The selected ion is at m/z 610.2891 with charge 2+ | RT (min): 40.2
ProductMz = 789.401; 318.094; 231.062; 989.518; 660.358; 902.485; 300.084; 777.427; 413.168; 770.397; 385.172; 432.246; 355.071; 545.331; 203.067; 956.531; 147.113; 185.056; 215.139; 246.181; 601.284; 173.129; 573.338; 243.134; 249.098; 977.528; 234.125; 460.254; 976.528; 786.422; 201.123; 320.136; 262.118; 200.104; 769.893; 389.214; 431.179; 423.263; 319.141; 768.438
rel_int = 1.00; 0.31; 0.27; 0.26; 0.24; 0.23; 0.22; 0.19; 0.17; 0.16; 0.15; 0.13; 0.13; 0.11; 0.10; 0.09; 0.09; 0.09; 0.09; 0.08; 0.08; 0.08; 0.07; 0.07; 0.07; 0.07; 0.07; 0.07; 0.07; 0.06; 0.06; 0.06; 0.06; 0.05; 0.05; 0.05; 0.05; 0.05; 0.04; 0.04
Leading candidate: DDSIEDLGEVK
Chance of being right: 99%
Lower-ranked matches: none in contention
Formula: C50H82N12O23
Mass error: +1.7 ppm
Explained intensity: 65%
Source protein: Density-regulated protein (DENR, O43583)
Species: Homo sapiens
Order taken from the database: G8-E9
Peak identities: 147.113 y(1), 173.129 int SI-CO, 201.123 int SI, 203.067 a(2), 231.062 b(2), 246.181 y(2), 300.084 b(3)-H2O, 318.094 b(3), 413.168 b(4)-H2O, 431.179 b(4), 432.246 y(4), 545.331 y(5), 601.284 parent-H2O++, 660.358 y(6), 789.401 y(7), 902.485 y(8), 989.518 y(9)
Further peaks fit a co-eluting peptide: ELAQGFLANQK [z=2] - 243.134 b(2), 389.214 y(3), 460.254 y(4), 573.338 y(5), 777.427 y(7), 976.528 y(9)

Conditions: The origin of the sample is Homo sapiens. Fragmented by HCD.